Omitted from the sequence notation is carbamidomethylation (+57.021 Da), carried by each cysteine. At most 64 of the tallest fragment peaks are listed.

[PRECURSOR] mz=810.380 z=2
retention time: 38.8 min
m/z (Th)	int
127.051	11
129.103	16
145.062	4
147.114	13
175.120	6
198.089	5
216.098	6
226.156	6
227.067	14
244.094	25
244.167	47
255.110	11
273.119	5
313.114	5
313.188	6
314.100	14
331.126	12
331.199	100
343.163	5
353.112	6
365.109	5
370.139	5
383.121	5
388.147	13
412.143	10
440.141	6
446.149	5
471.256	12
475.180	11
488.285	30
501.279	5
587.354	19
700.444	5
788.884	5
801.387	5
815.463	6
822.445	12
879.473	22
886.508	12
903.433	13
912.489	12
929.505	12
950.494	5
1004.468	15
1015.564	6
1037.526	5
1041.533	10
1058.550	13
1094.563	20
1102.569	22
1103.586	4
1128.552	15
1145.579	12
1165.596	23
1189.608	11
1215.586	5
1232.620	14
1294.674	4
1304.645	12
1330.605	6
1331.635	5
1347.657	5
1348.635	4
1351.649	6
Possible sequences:
1) GSQDSSENDLVR[Deamidated]SPK	almost certain, 99%
Mods: citrullination on R12
Theoretical neutral mass: 1618.7435 Da
Neutral mass: 1618.745 Da
Residues whose order the peaks leave open: G1-S2
Explained peaks: b2-18 at 127.051, y1-18 at 129.103, b2 at 145.062, y1 at 147.114, internal SQ-18 at 198.089, internal SQ at 216.098, y2-18 at 226.156, internal QD at 244.094, y2 at 244.167, b3-18 at 255.110, b3 at 273.119, internal SQD-18 at 313.114, y3-18 at 313.188, internal SQD at 331.126, y3 at 331.199, internal NDL at 343.163, b4-18 at 370.139, b4 at 388.147, y4-17 at 471.256, b5 at 475.180, y4 at 488.285, y5 at 587.354, y6 at 700.444, precursor-18(2+) at 801.387, y7 at 815.463, y8-17 at 912.489, y8 at 929.505, y9-17 at 1041.533, y9 at 1058.550, y10-17 at 1128.552, y10 at 1145.579, y11-17 at 1215.586, y11 at 1232.620, y12-17 at 1330.605, y12 at 1347.657

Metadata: In terms of species, the sample is from Homo sapiens. Protease: trypsin. The fragmentation method was HCD.